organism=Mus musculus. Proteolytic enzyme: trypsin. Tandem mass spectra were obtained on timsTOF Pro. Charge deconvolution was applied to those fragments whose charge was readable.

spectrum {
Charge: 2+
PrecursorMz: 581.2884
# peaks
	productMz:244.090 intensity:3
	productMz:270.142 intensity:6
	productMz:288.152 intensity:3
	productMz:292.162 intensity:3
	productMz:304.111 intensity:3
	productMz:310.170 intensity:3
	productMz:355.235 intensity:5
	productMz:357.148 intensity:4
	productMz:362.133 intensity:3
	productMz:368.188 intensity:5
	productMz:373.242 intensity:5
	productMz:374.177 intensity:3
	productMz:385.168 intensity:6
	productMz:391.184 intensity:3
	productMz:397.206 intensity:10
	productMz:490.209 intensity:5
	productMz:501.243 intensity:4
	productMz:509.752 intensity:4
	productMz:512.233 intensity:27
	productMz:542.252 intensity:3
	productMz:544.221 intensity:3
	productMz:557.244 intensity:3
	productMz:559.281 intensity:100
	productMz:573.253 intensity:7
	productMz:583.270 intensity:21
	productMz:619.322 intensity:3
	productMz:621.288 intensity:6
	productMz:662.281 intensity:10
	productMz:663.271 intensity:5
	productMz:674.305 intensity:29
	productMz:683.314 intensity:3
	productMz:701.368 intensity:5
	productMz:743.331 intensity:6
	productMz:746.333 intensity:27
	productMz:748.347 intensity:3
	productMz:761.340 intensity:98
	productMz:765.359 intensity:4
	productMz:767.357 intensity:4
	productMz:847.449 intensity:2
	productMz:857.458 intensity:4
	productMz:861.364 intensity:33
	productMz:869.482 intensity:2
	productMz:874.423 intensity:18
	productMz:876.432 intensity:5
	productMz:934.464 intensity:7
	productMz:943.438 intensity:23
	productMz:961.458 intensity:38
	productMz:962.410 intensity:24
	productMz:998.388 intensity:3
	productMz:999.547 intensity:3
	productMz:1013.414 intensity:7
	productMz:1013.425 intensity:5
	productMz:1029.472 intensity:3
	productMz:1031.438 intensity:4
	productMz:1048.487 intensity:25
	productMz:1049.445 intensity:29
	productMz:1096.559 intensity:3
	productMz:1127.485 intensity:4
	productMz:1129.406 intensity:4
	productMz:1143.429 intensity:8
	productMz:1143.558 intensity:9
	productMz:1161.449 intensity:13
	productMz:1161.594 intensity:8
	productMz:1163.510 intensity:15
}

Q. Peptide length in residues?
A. Residue count: 11.

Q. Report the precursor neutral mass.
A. 1160.562 Da; that is (m/z − 1.00728) times 2.

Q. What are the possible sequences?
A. LSSLSDPASER (almost certain)

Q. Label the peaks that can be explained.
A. b3-H2O+ = 270.142, b3+ = 288.152, int. PASE = 385.168, y5-NH3+ = 542.252, y5+ = 559.281, y6+ = 674.305, y7-H2O+ = 743.331, y7+ = 761.340, y8+ = 874.423, y9-H2O+ = 943.438, y9+ = 961.458, y10+ = 1048.487

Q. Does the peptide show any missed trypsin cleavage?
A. Count: 0.

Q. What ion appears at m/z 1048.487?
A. What appears at m/z 1048.487 is y10+, namely the last 10 residues (SSLSDPASER), charge 1+.